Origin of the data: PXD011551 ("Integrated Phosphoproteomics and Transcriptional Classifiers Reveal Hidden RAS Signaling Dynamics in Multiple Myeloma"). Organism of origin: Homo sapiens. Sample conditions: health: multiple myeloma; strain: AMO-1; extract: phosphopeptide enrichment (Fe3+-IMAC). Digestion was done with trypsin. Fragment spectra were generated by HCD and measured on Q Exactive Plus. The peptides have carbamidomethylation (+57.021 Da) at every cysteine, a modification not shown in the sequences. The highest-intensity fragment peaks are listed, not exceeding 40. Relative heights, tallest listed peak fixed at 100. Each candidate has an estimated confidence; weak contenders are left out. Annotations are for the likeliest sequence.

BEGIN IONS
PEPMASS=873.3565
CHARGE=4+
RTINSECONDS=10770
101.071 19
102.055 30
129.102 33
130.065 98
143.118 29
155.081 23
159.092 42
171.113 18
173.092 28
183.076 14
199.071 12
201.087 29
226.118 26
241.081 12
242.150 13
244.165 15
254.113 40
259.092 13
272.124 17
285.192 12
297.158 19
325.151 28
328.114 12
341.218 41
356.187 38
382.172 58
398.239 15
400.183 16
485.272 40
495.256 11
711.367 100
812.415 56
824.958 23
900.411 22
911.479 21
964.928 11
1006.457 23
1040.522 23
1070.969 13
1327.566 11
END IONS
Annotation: {"y2": 244.17, "y3": 341.22, "y3++": 171.11, "y4": 398.24, "y5": 485.27, "y7": 711.37, "y7++": 356.19, "y8": 812.42, "y9": 911.48, "y10": 1040.52, "y16++": 900.41, "y17++": 964.93, "b2": 201.09, "b3": 272.12, "b5": 400.18, "y1-H2O": 129.10, "y18-H3PO4++": 1006.46, "y19-H3PO4++": 1070.97, "b2-H2O": 183.08, "b3-H2O": 254.11, "b4-H2O": 325.15, "b5-H2O": 382.17, "b6-H2O": 495.26, "a1": 102.06, "a2": 173.09, "int(GP)": 155.08, "int(EE-H2O)": 241.08, "int(IQ)": 242.15, "int(EE)": 259.09, "immonium Q": 101.07, "immonium W": 159.09}
ID: EAAAGIQWS(+79.97)EEET(+79.97)EDEEEEKEVTPESGPPK (confidence 99%)
Modified residues: phosphorylation on S9 and phosphorylation on T13
Theoretical neutral mass: 3489.3910 Da
Bonds covered: 13 of 29
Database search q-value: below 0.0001
From protein: 28S rRNA (cytosine(4447)-C(5))-methyltransferase (NOP2, P46087)
Location: 173-202
Species: Homo sapiens
Precursor neutral mass: 3489.397 Da
Order taken from the database: E1-A2, A4-G5, I6-T13, D15-K20, P24-E25, P29-K30